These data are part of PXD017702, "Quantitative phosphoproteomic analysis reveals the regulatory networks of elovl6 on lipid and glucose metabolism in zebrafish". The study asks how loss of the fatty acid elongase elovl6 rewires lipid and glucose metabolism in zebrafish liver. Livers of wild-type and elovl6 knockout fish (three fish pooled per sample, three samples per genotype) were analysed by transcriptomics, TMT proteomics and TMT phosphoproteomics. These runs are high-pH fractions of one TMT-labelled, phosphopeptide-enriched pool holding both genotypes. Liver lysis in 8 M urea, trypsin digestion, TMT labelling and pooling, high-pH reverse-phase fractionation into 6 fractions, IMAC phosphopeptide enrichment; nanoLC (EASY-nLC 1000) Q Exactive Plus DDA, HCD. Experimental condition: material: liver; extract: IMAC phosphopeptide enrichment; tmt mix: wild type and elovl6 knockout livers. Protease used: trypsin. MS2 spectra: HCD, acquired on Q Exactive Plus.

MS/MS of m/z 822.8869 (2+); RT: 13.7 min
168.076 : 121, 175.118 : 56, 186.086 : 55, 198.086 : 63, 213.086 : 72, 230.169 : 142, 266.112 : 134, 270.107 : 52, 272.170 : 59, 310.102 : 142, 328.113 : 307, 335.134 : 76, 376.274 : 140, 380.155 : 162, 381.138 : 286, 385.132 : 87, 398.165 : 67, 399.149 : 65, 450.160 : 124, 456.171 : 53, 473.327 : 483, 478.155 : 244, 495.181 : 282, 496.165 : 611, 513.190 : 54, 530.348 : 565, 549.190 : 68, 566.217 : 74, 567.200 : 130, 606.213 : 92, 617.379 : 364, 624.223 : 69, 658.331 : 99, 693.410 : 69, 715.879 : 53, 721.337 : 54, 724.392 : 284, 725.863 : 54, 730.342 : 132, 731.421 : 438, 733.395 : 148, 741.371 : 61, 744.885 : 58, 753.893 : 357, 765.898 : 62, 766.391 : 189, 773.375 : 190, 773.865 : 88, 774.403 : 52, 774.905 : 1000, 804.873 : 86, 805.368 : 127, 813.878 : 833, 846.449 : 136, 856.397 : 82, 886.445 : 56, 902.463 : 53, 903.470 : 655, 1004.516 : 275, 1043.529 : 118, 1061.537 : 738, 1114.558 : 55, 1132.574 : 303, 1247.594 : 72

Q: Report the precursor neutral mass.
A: 1643.759 Da [(m/z − 1.00728) × 2].

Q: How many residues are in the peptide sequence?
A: A total of 15 residues.

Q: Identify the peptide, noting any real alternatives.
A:
  QGPDDAGTGDNSGPK(tmt) 99%

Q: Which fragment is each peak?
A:
- 168.076: b2-H2O
- 186.086: b2
- 213.086: int. PD
- 230.169: intact tag
- 266.112: b3-NH3
- 270.107: int. GPD
- 328.113: int. PDD
- 376.274: y1
- 380.155: b4-H2O
- 381.138: b4-NH3
- 385.132: int. GPDD
- 398.165: b4
- 399.149: int. PDDA
- 456.171: int. PDDAG
- 473.327: y2
- 495.181: b5-H2O
- 496.165: b5-NH3
- 513.190: b5
- 530.348: y3
- 566.217: b6-H2O
- 567.200: b6-NH3
- 617.379: y4
- 624.223: b7-NH3
- 721.337: y13-H2O++
- 730.342: y13++
- 731.421: y5
- 813.878: precursor-H2O++
- 846.449: y6
- 886.445: y7-NH3
- 903.470: y7
- 1004.516: y8
- 1043.529: y9-H2O
- 1061.537: y9
- 1114.558: y10-H2O
- 1132.574: y10
- 1247.594: y11

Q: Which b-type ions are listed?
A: b2, b4 and b5.

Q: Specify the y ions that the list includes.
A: y1, y2, y3, y4, y5, y6, y7, y8, y9, y10, y11 and y13.

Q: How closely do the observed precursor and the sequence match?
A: Error +0.2 ppm vs. calculated m/z 822.8868.

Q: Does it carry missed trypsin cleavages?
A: Zero.